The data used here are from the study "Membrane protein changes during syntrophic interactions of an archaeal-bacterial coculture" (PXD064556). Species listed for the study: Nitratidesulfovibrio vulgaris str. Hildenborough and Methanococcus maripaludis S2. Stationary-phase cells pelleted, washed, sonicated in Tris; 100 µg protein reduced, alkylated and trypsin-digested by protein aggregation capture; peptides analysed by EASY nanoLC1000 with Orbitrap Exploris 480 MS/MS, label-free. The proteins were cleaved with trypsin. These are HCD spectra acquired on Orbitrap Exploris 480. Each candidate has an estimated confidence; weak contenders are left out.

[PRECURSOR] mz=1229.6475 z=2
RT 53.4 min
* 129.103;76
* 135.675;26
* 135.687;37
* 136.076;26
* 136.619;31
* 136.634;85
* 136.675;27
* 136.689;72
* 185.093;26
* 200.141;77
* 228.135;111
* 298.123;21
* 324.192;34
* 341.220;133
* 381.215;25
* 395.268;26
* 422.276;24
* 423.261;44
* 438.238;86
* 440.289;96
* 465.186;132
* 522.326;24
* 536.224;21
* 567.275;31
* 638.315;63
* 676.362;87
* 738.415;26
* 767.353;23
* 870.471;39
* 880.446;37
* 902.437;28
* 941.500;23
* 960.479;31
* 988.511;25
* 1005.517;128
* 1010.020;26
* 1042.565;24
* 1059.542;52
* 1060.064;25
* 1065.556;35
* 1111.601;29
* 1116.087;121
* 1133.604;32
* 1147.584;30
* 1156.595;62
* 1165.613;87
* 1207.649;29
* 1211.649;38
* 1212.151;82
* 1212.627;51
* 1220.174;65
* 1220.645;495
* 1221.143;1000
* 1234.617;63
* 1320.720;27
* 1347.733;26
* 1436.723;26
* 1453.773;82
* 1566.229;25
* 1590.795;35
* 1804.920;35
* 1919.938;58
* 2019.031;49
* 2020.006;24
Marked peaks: 129.103 (y1-H2O), 136.076 (immonium Y), 200.141 (a2), 228.135 (b2), 324.192 (b3-NH3), 341.220 (b3), 381.215 (y3), 422.276 (b4-H2O), 423.261 (b4-NH3), 438.238 (y4), 440.289 (b4), 522.326 (b5-NH3), 567.275 (y5), 638.315 (y6), 738.415 (b7-NH3), 767.353 (y7), 880.446 (y8), 960.479 (y17²⁺), 988.511 (b9-NH3), 1005.517 (b9), 1010.020 (y18²⁺), 1059.542 (y19²⁺), 1065.556 (y10), 1116.087 (y20²⁺), 1133.604 (b10), 1147.584 (b21-H2O²⁺), 1156.595 (b21²⁺), 1165.613 (y21²⁺), 1212.627 (y11), 1220.645 (parent-H2O²⁺), 1221.143 (parent-NH3²⁺), 1436.723 (y13-NH3), 1453.773 (y13), 1590.795 (y14), 1804.920 (y16), 1919.938 (y17), 2019.031 (y18)
Putative peptide: QVLVVDTLDQIFGKLEAEGYAK with a sodium ion in place of a proton (+21.982 Da) (unlocalised) [strong]
Precursor neutral mass: 2457.280 Da